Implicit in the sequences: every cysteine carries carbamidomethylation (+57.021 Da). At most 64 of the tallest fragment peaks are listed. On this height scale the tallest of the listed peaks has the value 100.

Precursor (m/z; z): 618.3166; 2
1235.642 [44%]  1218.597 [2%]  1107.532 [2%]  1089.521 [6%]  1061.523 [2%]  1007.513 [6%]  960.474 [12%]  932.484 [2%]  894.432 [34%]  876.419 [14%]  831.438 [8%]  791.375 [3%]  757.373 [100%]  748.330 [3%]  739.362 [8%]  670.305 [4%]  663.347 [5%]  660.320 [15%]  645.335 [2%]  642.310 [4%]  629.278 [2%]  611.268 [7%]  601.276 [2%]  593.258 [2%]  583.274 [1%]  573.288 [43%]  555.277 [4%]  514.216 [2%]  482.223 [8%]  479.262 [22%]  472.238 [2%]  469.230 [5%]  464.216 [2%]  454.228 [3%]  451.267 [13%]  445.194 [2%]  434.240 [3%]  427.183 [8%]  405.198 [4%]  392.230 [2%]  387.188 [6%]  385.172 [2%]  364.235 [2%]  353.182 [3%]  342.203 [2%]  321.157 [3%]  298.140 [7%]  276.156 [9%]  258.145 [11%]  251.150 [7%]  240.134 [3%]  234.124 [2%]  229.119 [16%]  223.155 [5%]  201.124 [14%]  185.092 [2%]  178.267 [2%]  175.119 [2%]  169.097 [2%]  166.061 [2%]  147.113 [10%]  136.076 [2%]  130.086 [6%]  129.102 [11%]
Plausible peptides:
  DLLHPSPAEEK	99%
Elemental formula: C54H86N14O19
Calculated monoisotopic mass: 1234.6194 Da
Precursor mass error: -0.6 ppm
Source protein: 40S ribosomal protein S27 (g.7690, A0A1B6G7W1)
Residues: 35-45
Neutral mass: 1234.619 Da
Marked peaks:
ion	m/z
y1	147.113
y2	276.156
y3	405.198
y5	573.288
y6	660.320
y7	757.373
y8	894.432
y9	1007.513
b2	229.119
b3	342.203
b4	479.262
b6	663.347
b8	831.438
b9	960.474
b10	1089.521
y1-H2O	129.102
y1-NH3	130.086
y2-H2O	258.145
y3-H2O	387.188
y5-H2O	555.277
y6-H2O	642.310
y7-H2O	739.362
y8-H2O	876.419
b6-H2O	645.335
a2	201.124
a4	451.267
a9	932.484
a10	1061.523
internal-PA	169.097
internal-PS	185.092
internal-LH-CO	223.155
internal-LH	251.150
internal-PAE	298.140
internal-PSPA	353.182
internal-LLH	364.235
internal-SPAE	385.172
internal-PAEE	427.183
internal-PSPAE	482.223
internal-PSPAEE	611.268

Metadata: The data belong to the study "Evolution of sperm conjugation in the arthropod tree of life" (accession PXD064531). The sample: organism: Cuerna striata; material: spermatostyles (pooled from several males); extract: SDS-PAGE gel slice, in-gel tryptic digest; fraction: gel slice 4. The peptides come from proteins digested with trypsin. Run on Orbitrap Fusion Lumos.